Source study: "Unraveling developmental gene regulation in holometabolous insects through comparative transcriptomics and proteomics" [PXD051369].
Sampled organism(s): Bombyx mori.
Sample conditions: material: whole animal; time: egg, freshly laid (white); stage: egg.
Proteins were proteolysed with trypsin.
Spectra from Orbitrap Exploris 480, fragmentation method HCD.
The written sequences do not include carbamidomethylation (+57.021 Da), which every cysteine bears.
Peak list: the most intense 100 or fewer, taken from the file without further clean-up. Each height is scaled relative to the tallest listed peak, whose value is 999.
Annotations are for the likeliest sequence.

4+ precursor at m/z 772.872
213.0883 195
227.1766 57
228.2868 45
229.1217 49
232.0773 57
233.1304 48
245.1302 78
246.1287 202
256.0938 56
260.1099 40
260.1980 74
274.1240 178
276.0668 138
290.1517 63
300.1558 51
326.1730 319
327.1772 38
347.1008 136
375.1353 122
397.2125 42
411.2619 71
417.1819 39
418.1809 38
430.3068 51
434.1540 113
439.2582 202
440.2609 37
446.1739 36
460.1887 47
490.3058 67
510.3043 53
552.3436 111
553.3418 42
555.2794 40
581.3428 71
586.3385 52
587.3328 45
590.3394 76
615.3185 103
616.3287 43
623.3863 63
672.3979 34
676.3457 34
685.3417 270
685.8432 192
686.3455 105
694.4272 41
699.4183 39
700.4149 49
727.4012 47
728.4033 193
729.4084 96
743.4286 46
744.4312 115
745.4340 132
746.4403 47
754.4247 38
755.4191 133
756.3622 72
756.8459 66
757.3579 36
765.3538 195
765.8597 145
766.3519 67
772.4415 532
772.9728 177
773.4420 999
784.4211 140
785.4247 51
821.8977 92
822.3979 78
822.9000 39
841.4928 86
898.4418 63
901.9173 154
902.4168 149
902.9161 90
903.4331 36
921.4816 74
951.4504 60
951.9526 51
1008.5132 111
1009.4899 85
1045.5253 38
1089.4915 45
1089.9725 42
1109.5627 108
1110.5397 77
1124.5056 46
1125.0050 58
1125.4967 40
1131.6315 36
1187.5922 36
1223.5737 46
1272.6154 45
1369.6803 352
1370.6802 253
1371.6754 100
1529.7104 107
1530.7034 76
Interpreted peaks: 260.1980 y2 +LK, 430.3068 y4 +GL, 590.3394 y5 +C, 727.4012 y6 +H, 784.4211 y7 +G, 921.4816 y8 +H, 1008.5132 y9 +S, 1109.5627 y10 +T, 555.2794 y10^2+, 1272.6154 y11 +Y, 1369.6803 y12 +P, 685.3417 y12^2+, 1529.7104 y13 +C, 765.3538 y13^2+, 821.8977 y14^2+ +L, 901.9173 y15^2+ +C, 951.4504 y16^2+ +V, 1124.5056 y19^2+ +ACD, 290.1517 b3 +AAF, 615.3185 b6 +PDL, 728.4033 b7 +L, 841.4928 b8 +I, 1187.5922 b11 +ACD, 676.3457 y12-H2O^2+, 756.3622 y13-H2O^2+, 756.8459 y13-NH3^2+, 326.1730 int PDL, 375.1353 int CDV, 434.1540 int CLC, 439.2582 int PDLL, 446.1739 int ACDV, 460.1887 int IACD, 552.3436 int PDLLI, 623.3863 int PDLLIA, 327.1772 int PDL isotope, 440.2609 int PDLL isotope, 553.3418 int PDLLI isotope, 685.8432 y12^2+ isotope, 686.3455 y12^2+ 2nd isotope, 729.4084 b7 isotope, 765.8597 y13^2+ isotope, 785.4247 y7 isotope, 822.3979 y14^2+ isotope, 822.9000 y14^2+ 2nd isotope, 902.4168 y15^2+ isotope, 902.9161 y15^2+ 2nd isotope, 951.9526 y16^2+ isotope, 1125.0050 y19^2+ isotope, 1125.4967 y19^2+ 2nd isotope, 1370.6802 y12 isotope, 1371.6754 y12 2nd isotope, 1530.7034 y13 isotope
ID: AAFPDLLIACDVCLCPYTSHGHCGLLK
Confidence: almost certain
Not ruled out: -
PTMs: only the fixed ones; Calculated mass: 3087.4439 Da; Share of listed intensity explained: 53%; Backbone bonds with an ion: 18 of 26; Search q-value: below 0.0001; Order not shown by the fragments: A1-F3, P4-L6, A9-D11, G24-L25, L26-K27